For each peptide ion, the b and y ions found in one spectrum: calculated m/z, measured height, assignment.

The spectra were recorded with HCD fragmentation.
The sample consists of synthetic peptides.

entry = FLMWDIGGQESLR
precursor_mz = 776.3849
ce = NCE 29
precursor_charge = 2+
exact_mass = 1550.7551
175.119[10%] (y1+),261.160[71%] (b2+),288.203[3%] (y2+),375.235[6%] (y3+),392.200[14%] (b3+)
504.278[5%] (y4+),578.280[5%] (b4+),580.788[3%] (y10++),632.336[5%] (y5+),646.309[6%] (y11++)
689.358[16%] (y6+),693.307[7%] (b5+),702.851[16%] (y12++),746.379[100%] (y7+),806.391[2%] (b6+)
859.463[55%] (y8+),974.490[79%] (y9+),1160.569[68%] (y10+),1291.610[44%] (y11+)

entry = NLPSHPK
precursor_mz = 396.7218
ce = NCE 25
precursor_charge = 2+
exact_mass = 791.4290
147.113[1%] (y1+),228.134[16%] (b2+),244.166[5%] (y2+),283.158[15%] (y5++),325.187[1%] (b3+)
339.700[2%] (y6++),381.224[3%] (y3+),468.257[3%] (y4+),549.278[1%] (b5+),565.309[100%] (y5+)
678.393[1%] (y6+)

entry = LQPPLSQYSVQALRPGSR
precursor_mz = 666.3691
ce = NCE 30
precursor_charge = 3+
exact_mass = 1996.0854
175.119[1%] (y1+),242.150[17%] (b2+),416.225[2%] (y4+),535.807[1%] (y10++),572.326[1%] (y5+)
617.339[2%] (y11++),681.368[2%] (y12++),724.884[6%] (y13++),781.426[5%] (y14++),829.952[20%] (y15++)
878.479[100%] (y16++)

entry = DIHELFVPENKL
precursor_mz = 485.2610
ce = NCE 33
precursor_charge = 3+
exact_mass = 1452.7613
132.102[10%] (y1+),229.118[2%] (b2+),260.197[9%] (y2+),300.671[100%] (y5++),304.656[1%] (b5++)
350.205[2%] (y6++),366.177[47%] (b3+),374.240[21%] (y3+),378.190[1%] (b6++),495.220[54%] (b4+)
503.282[10%] (y4+),600.335[88%] (y5+),608.304[79%] (b5+),699.404[3%] (y6+),755.372[53%] (b6+)
854.441[4%] (b7+)

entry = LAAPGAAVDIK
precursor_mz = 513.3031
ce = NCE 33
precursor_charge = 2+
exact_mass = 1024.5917
147.113[16%] (y1+),185.128[92%] (b2+),256.166[16%] (b3+),260.197[40%] (y2+),375.224[7%] (y3+)
385.724[100%] (y8++),421.243[14%] (y9++),474.292[7%] (y4+),545.329[6%] (y5+),616.366[5%] (y6+)
673.388[33%] (y7+),770.441[64%] (y8+),841.478[17%] (y9+),912.515[11%] (y10+)